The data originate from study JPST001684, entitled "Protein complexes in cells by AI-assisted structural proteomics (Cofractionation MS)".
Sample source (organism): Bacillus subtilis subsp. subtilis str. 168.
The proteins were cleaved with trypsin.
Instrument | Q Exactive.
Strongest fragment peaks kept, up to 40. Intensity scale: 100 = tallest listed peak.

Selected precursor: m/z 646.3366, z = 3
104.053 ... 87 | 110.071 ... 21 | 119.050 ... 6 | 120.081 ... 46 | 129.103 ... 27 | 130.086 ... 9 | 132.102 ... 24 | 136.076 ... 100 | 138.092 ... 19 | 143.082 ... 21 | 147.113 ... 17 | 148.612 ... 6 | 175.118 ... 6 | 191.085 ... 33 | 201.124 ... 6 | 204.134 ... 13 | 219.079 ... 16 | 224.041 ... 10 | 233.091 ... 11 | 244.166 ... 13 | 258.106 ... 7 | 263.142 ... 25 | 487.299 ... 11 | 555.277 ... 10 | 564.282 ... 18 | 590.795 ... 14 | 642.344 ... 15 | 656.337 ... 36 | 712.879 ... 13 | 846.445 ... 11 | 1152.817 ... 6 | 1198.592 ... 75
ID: DRFVLSAGHGSALLYSML
Posterior probability: 90%
Runners-up: none found
PTMs: none
Chemical formula: C87H137N23O25S
Error: +0.2 ppm
Share of listed intensity explained: 73%
Bond coverage: 7 of 17
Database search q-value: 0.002
Neutral mass: 1935.988 Da
Order not fixed by the main ion series: D1-G8, H9-S11, Y15-S16
What each peak is: 104.053 immonium M, 110.071 immonium H, 120.081 immonium F, 132.102 y1, 136.076 immonium Y, 191.085 int SM-CO, 201.124 int LS, 219.079 int SM, 263.142 y2, 555.277 b11-H2O²⁺, 564.282 b11²⁺, 590.795 b12-H2O²⁺, 656.337 b13²⁺, 712.879 b14²⁺, 846.445 b8, 1198.592 b12